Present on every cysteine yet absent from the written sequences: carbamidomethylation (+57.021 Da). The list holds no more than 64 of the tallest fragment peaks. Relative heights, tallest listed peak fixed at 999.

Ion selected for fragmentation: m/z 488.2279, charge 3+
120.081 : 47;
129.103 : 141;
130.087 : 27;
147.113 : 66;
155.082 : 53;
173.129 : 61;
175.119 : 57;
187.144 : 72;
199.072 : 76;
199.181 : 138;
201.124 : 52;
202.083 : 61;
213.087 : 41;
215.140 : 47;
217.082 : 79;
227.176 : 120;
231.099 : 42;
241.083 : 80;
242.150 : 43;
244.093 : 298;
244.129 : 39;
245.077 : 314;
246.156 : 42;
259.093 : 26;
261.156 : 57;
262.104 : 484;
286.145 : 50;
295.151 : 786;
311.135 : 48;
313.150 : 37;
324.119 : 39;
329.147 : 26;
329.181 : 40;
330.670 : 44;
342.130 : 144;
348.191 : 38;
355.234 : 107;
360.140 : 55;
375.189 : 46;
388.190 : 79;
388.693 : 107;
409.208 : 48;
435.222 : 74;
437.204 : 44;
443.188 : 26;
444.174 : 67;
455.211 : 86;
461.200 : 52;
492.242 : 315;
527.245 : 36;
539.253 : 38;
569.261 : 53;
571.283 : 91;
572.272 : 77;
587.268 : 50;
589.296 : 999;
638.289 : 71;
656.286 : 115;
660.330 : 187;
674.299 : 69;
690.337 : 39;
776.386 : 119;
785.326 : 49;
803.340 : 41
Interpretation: EETLNSEAPGSSNK
Estimated confidence: 0.99
Formula: C58H95N17O27
Calculated monoisotopic mass: 1461.6583 Da
Precursor error: +2.4 ppm
Bond coverage: 11 of 13
From protein: Orofacial cleft 1 candidate gene 1 protein (OFCC1, Q8IZS5)
Protein positions: 143-156
Fragment annotation: 129.103 -> y1-H2O, 130.087 -> y1-NH3, 147.113 -> y1, 155.082 -> internal-PG, 187.144 -> internal-TL-CO, 199.072 -> internal-SE-H2O, 202.083 -> internal-NS, 215.140 -> internal-TL, 217.082 -> internal-SE, 231.099 -> a2, 241.083 -> b2-H2O, 244.129 -> y2-NH3, 259.093 -> b2, 261.156 -> y2, 286.145 -> y6-H2O++, 295.151 -> y6++, 313.150 -> internal-APGS, 329.147 -> internal-PGSS, 329.181 -> internal-TLN, 330.670 -> y7++, 342.130 -> b3-H2O, 348.191 -> y3, 360.140 -> b3, 435.222 -> y4, 443.188 -> internal-PGSSN, 455.211 -> b4-H2O, 492.242 -> y5, 569.261 -> b5-H2O, 571.283 -> y6-H2O, 572.272 -> y6-NH3, 587.268 -> b5, 589.296 -> y6, 656.286 -> b6-H2O, 660.330 -> y7, 674.299 -> b6, 785.326 -> b7-H2O, 803.340 -> b7

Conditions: Taxonomy: Homo sapiens. Proteins were cut into peptides with trypsin. Fragmentation | HCD.